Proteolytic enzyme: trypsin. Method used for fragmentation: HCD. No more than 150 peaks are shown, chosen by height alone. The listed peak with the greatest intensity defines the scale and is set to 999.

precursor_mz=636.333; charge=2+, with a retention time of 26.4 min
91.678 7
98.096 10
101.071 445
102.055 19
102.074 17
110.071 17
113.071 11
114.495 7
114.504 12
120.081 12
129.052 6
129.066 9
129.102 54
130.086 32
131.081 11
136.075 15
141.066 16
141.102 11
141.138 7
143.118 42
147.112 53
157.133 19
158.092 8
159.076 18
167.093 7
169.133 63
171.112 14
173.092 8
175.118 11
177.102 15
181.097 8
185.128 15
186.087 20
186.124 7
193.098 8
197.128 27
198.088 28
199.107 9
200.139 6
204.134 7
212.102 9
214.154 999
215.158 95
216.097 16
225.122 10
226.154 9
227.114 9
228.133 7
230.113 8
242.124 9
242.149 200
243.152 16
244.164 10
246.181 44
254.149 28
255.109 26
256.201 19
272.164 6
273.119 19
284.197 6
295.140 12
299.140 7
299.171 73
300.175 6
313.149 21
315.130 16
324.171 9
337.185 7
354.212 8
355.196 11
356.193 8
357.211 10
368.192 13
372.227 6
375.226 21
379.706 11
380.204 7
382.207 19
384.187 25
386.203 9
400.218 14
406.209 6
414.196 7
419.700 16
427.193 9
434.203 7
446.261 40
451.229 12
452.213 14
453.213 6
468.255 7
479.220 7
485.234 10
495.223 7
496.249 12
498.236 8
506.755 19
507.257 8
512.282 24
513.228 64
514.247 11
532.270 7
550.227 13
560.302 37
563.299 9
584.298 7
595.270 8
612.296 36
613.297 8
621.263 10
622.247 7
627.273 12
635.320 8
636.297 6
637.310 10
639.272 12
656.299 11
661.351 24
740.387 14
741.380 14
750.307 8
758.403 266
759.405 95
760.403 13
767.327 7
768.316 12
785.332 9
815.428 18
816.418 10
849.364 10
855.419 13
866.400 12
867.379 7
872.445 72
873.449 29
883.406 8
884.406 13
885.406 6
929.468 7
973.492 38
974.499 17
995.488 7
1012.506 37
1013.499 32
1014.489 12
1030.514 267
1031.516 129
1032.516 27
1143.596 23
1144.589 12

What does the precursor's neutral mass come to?
The neutral mass is 1270.651 Da, from (m/z − 1.00728) × 2.

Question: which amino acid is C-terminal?
The residue is lysine (K).

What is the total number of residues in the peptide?
Length: 12 residues.

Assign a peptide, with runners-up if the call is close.
  [Carbamidomethyl]-ALGTNPTNAEVK (confidence 85%)

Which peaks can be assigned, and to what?
a1 (101.071) | imm. E (102.055) | a1 isotope (102.074) | b1 (129.066) | y1-H2O (129.102) | y1-NH3 (130.086) | internal GT-CO (131.081) | internal GT-H2O (141.066) | internal LG-CO (143.118) | y1 (147.112) | internal NA-CO (158.092) | internal GT (159.076) | internal LG (171.112) | internal PT-H2O (181.097) | internal NA (186.087) | internal TN-H2O (198.088) | internal PT (199.107) | internal NP (212.102) | a2 (214.154) | a2 isotope (215.158) | internal TN (216.097) | b2 (242.149) | b2 isotope (243.152) | y2 (246.181) | internal GTN-H2O (255.109) | internal GTN (273.119) | internal TNP-H2O (295.140) | b3 (299.171) | b3 isotope (300.175) | internal TNP (313.149) | internal NAE (315.130) | y3-H2O (357.211) | y3 (375.226) | y7^2 (379.706) | y7^2 isotope (380.204) | b4-H2O (382.207) | internal PTNA (384.187) | internal LGTN (386.203) | b4 (400.218) | internal TNPT (414.196) | internal NPTN (427.193) | y4 (446.261) | b5-H2O (496.249) | y10-H2O^2 (506.755) | y10-H2O^2 isotope (507.257) | internal PTNAE (513.228) | y5 (560.302) | y11-H2O^2 (563.299) | internal PTNAEV (612.296) | internal PTNAEV isotope (613.297) | y6 (661.351) | y7-H2O (740.387) | y7-NH3 (741.380) | y7 (758.403) | y7 isotope (759.405) | y7 2nd isotope (760.403) | y8-NH3 (855.419) | y8 (872.445) | y8 isotope (873.449) | y9 (973.492) | y9 isotope (974.499) | y10-H2O (1012.506) | y10 (1030.514) | y10 isotope (1031.516) | y10 2nd isotope (1032.516) | y11 (1143.596)

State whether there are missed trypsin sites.
Missed cleavages: none.

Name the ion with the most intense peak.
m/z 214.154, ion a2, the first 2 residues (AL), charge 1+, minus CO.